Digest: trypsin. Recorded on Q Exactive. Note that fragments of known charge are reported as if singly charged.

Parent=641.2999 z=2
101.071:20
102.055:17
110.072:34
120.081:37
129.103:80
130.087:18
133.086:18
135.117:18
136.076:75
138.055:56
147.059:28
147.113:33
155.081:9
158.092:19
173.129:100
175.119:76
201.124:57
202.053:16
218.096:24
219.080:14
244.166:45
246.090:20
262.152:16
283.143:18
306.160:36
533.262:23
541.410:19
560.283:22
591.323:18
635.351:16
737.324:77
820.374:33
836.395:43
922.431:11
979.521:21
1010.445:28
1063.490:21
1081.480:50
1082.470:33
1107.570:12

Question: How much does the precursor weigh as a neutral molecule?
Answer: M = (m/z − 1.00728) × 2 = 1280.585 Da.

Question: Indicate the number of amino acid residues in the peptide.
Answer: 11 residues in total.

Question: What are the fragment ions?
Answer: 175.119: y1 | 306.160: y2 | 737.324: y6 | 836.395: y7 | 1010.445: y8 | 1081.480: y9 | 201.124: b2 | 158.092: y1-NH3 | 173.129: a2 | 244.166: a3 | 218.096: internal AC(+71.04)-CO | 246.090: internal AC(+71.04)

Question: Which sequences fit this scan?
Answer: TVAC(+71.04)VTTNDMR
Estimated confidence: good